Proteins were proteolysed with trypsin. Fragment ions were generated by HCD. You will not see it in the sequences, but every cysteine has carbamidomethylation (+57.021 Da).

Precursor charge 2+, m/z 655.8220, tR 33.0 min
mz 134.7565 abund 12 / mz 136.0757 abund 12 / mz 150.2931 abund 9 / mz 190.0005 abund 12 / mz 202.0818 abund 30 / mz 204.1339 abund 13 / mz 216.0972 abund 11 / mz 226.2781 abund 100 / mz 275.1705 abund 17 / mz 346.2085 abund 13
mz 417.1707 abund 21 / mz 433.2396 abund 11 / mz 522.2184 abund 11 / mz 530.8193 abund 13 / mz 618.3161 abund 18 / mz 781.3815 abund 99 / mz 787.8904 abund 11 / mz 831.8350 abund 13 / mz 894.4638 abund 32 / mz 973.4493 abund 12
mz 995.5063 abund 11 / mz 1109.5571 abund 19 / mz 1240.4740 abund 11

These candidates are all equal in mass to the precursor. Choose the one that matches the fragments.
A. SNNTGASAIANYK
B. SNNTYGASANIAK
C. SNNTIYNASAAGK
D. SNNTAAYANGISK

Selected: C, SNNTIYNASAAGK. The b and y ions that match come to 5 for A, 5 for B, 11 for C and 5 for D.

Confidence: 0.99
Annotation: 136.0757 -> Imm-Y; 202.0818 -> b2; 204.1339 -> y2; 216.0972 -> int NT; 275.1705 -> y3; 346.2085 -> y4; 417.1707 -> b4; 433.2396 -> y5; 618.3161 -> y7; 781.3815 -> y8; 894.4638 -> y9; 995.5063 -> y10; 1109.5571 -> y11